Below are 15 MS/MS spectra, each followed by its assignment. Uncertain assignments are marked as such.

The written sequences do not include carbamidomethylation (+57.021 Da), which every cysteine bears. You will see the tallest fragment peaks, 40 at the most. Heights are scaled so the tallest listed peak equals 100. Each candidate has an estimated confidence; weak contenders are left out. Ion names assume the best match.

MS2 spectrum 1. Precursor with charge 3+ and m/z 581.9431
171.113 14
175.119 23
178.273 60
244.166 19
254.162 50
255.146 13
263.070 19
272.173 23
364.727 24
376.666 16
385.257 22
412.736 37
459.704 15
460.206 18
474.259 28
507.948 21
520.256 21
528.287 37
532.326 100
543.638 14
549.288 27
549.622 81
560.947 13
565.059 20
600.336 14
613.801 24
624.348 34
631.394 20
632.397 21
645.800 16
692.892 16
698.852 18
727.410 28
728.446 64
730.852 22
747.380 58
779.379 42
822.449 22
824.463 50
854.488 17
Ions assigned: 532.326 y4, 728.446 y6, 254.162 y2-H2O, 549.288 prec-H3PO4^3, 364.727 y6^2, 272.173 y2, 175.119 y1, 385.257 y3, 631.394 y5, 263.070 b2, 854.488 y8-H3PO4, 459.704 b9-H3PO4^2, 255.146 y2-NH3
ID: M(ox)DGKESKGS(ph)PVFLPR
Chance of being right: 90%
Other candidates: M(ox)DGKES(ph)KGSPVFLPR (5%)
The peaks do not settle the modification site.

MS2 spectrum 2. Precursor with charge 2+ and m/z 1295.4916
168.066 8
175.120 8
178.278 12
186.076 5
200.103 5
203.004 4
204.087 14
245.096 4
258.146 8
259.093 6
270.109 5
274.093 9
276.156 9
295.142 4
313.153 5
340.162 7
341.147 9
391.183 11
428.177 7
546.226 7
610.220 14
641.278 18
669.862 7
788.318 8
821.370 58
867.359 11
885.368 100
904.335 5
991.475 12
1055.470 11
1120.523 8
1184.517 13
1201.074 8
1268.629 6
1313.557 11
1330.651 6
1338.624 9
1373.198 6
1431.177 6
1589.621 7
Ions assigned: -
ID: not identified

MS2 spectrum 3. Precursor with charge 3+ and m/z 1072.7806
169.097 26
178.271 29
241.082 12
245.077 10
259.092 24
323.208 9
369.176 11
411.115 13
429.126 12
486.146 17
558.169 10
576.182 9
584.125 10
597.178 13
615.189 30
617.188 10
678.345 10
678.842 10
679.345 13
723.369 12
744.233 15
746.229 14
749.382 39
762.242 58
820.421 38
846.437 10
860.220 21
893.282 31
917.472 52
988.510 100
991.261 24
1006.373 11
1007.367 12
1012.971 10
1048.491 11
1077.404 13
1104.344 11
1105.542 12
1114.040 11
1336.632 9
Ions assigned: -
ID: not identified

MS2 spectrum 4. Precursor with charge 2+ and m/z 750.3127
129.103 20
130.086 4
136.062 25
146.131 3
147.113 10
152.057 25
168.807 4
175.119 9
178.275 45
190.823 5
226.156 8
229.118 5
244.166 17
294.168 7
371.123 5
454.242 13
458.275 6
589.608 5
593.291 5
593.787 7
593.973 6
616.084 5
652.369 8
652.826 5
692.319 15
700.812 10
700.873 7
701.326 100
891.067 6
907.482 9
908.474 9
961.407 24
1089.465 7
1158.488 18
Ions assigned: -
ID: no peptide assigned

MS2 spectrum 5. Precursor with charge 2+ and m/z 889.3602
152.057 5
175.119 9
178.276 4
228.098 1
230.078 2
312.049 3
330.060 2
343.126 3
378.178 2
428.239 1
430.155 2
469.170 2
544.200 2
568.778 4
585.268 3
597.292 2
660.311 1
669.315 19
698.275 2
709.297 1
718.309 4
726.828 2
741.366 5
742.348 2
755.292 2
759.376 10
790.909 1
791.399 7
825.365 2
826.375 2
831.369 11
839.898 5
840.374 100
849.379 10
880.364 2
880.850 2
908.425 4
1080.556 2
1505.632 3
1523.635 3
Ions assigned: 840.374 prec-H3PO4^2, 669.315 y14-H3PO4^2, 759.376 y6, 175.119 y1, 741.366 y6-H2O, 568.778 y11-H3PO4^2, 718.309 y14^2, 1505.632 b16-H3PO4, 343.126 b3, 585.268 PSERD internal, 469.170 b5-H2O, 597.292 y12-H3PO4^2, 544.200 b6, 698.275 b8, 726.828 y15-H3PO4^2, 880.364 prec-H2O^2, 880.850 prec-NH3^2, 742.348 y6-NH3, 230.078 ND internal, 430.155 b4, 755.292 b9, 428.239 y3-H2O, 709.297 y14-H2O^2, 228.098 b2
ID: (ac)-ANDSGGPGGPS(ph)PSERDR
Chance of being right: 98%

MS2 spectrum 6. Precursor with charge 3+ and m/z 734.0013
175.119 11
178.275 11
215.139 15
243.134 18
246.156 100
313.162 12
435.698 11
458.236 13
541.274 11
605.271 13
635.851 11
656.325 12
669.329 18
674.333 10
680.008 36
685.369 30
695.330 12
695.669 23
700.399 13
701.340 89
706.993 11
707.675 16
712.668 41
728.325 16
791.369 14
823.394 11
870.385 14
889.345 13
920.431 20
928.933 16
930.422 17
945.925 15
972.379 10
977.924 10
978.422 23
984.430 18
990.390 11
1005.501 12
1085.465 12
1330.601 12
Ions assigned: 246.156 y2, 701.340 prec-H3PO4^3, 712.668 prec-CH4SO^3, 978.422 b16^2+i, 920.431 y8-CH4SO, 669.329 y6-CH4SO, 984.430 y8, 728.325 prec-NH3^3, 928.933 b16-H3PO4^2, 215.139 TL internal, 791.369 b7-H3PO4, 870.385 y7, 889.345 b7, 458.236 y4, 605.271 y5, 1005.501 b9-H3PO4, 1330.601 b11, 656.325 y11^2, 1085.465 b9-H2O, 313.162 b3-H3PO4, 435.698 y7^2, 175.119 y1, 541.274 y5-CH4SO, 990.390 b8, 972.379 b8-H2O, 977.924 b16^2
ID: RSS(ph)YISDTLINHQM(ox)PDAR
Chance of being right: 45%
Other candidates: RS(ph)SYISDTLINHQM(ox)PDAR (40%); RSSYIS(ph)DTLINHQM(ox)PDAR (15%)
The peaks do not settle the modification site.

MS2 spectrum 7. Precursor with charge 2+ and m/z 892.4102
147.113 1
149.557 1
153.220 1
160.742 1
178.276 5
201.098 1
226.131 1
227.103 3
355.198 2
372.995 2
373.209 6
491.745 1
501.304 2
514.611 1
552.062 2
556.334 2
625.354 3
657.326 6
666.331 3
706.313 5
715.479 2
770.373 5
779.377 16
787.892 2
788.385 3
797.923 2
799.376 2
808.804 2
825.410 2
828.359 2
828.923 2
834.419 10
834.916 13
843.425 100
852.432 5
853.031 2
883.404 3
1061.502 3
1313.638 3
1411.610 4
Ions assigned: -
ID: unknown

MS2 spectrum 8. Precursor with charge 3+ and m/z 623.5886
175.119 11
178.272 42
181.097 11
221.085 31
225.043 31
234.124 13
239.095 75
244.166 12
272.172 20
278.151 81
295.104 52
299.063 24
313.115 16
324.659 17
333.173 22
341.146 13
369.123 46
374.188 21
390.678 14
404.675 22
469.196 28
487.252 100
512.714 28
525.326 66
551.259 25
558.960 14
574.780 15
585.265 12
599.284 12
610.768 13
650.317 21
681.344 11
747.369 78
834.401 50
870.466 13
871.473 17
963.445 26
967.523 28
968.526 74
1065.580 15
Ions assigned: 487.252 y4, 747.369 y6, 834.401 y7, 512.714 b9-H3PO4^2, 469.196 b8-H3PO4^2, 963.445 y8, 551.259 b5-H3PO4, 404.675 b7-H3PO4^2, 650.317 y5, 374.188 y6^2, 324.659 b6-H3PO4^2, 610.768 y10^2, 341.146 PNE internal
ID: HKSES(ph)PCESPYPNEK
Chance of being right: 80%
Other candidates: HKS(ph)ESPCESPYPNEK (20%)
The peaks do not settle the modification site.

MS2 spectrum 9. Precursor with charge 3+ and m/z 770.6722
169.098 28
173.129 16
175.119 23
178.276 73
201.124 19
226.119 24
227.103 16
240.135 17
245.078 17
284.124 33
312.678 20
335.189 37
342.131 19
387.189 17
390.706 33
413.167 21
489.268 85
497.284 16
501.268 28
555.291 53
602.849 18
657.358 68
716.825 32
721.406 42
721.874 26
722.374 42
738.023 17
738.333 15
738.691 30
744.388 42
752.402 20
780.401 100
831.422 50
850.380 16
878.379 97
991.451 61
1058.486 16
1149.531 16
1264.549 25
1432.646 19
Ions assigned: -
ID: not identified

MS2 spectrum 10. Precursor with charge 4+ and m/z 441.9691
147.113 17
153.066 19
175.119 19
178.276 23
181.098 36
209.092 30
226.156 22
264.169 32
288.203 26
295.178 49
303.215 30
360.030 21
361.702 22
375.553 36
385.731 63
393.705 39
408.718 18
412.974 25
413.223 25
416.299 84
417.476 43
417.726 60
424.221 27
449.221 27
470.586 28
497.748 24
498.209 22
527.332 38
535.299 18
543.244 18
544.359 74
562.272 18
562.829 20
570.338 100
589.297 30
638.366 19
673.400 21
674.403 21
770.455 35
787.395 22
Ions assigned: 416.299 y3, 544.359 y4, 385.731 y6^2, 417.726 prec-H3PO4^4+i, 417.476 prec-H3PO4^4, 527.332 y4-NH3, 375.553 y9^3, 770.455 y6, 264.169 y4-NH3^2, 303.215 y2, 449.221 b8-H3PO4^2, 497.748 b9-H3PO4^2, 498.209 b8^2, 226.156 PK internal, 673.400 y5, 562.829 y9^2, 543.244 b5-H3PO4, 562.272 b10-H3PO4^2, 147.113 y1
ID: (ac)-SKSES(ph)PKEPEQLRK
Chance of being right: 60%
Other candidates: (ac)-SKS(ph)ESPKEPEQLRK (25%); (ac)-S(ph)KSESPKEPEQLRK (15%)
The peaks do not settle the modification site.

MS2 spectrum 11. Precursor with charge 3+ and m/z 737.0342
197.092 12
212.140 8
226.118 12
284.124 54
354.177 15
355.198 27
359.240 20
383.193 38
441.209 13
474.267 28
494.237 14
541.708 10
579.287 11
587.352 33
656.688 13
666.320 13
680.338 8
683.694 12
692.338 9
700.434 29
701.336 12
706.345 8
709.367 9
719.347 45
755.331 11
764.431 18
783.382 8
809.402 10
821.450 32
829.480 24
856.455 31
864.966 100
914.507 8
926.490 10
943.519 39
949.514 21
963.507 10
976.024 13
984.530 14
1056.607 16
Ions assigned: 864.966 y15^2, 284.124 b3-H3PO4, 943.519 y8, 383.193 b4-H3PO4, 587.352 y5, 821.450 y14^2, 856.455 y15-NH3^2, 700.434 y6, 474.267 y4, 829.480 y7, 359.240 y3, 764.431 y13^2, 1056.607 y9, 984.530 y18-H3PO4^2, 197.092 b2-H2O, 755.331 b13^2, 926.490 y8-NH3, 706.345 b13-H3PO4^2, 914.507 y16^2
ID: (ac)-TAS(ph)VSNTQNKLNELLDAIR
Chance of being right: 65%
Other candidates: (ac)-T(ph)ASVSNTQNKLNELLDAIR (30%)
The peaks do not settle the modification site.

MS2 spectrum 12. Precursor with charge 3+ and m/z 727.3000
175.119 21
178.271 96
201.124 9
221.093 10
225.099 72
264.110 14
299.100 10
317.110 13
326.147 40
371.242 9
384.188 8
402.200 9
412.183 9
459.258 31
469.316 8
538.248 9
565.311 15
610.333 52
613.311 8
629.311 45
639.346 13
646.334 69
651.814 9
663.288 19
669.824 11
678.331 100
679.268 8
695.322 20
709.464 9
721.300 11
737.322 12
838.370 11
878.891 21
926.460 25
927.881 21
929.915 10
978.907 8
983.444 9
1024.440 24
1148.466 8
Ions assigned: -
ID: none found

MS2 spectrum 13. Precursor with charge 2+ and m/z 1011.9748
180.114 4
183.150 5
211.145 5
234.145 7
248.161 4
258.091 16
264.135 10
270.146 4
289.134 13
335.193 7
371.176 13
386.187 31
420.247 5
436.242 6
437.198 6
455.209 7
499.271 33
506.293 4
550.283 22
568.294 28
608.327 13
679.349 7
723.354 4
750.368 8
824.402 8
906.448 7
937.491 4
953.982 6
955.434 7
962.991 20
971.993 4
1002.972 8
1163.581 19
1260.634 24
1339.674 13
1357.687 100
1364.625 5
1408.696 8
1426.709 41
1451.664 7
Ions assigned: 1357.687 y13, 1426.709 y14-H3PO4, 499.271 b4, 386.187 PCK internal, 568.294 b5-H3PO4, 1260.634 y12, 962.991 prec-H3PO4^2, 1163.581 y11, 258.091 PC internal, 371.176 b3, 608.327 y6, 289.134 CK internal, 1339.674 y13-H2O, 1002.972 prec-H2O^2, 824.402 y8, 906.448 y17-H3PO4^2, 335.193 y3, 955.434 y17^2, 679.349 y13^2, 436.242 y4, 211.145 b2, 183.150 a2, 937.491 y9, 723.354 y7, 248.161 y2
ID: IPCKS(ph)PPPELTDTATSTK
Chance of being right: 99%

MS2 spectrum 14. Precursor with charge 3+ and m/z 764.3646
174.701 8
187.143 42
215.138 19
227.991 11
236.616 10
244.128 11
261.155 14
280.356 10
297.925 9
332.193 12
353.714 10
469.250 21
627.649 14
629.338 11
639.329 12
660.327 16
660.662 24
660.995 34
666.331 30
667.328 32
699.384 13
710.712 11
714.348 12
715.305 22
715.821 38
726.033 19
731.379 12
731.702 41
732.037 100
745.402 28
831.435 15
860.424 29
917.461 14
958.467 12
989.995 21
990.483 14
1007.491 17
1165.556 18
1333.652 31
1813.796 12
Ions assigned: 732.037 prec-H3PO4^3+i, 187.143 a2, 731.702 prec-H3PO4^3, 667.328 y12^2, 1333.652 y12, 860.424 y7, 745.402 y6, 469.250 y4, 989.995 y18-H3PO4^2, 215.138 b2, 1165.556 y10, 1007.491 y8, 831.435 y15^2, 990.483 y18-H3PO4^2+i, 261.155 y2, 332.193 y3, 731.379 y13^2, 244.128 y2-NH3
ID: TLS(ph)M(ox)TSLKPAGTFDYLHANK
Chance of being right: 70%
Other candidates: TLSM(ox)T(ph)SLKPAGTFDYLHANK (20%); TLSM(ox)TS(ph)LKPAGTFDYLHANK (10%)
The peaks do not settle the modification site.

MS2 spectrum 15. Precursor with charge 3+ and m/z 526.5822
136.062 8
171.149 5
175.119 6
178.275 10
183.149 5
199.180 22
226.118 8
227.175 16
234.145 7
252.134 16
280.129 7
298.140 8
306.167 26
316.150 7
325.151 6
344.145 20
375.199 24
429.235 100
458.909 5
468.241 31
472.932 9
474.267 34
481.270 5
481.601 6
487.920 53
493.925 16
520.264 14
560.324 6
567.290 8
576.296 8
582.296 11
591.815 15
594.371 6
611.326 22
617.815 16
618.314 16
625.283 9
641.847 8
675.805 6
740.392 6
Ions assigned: -
ID: unassigned

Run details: Species in the dataset: Saccharomyces cerevisiae and Homo sapiens. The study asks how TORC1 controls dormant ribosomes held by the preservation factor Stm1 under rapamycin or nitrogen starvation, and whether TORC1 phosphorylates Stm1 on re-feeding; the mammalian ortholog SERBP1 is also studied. MS/MS acquired on Orbitrap Fusion Lumos.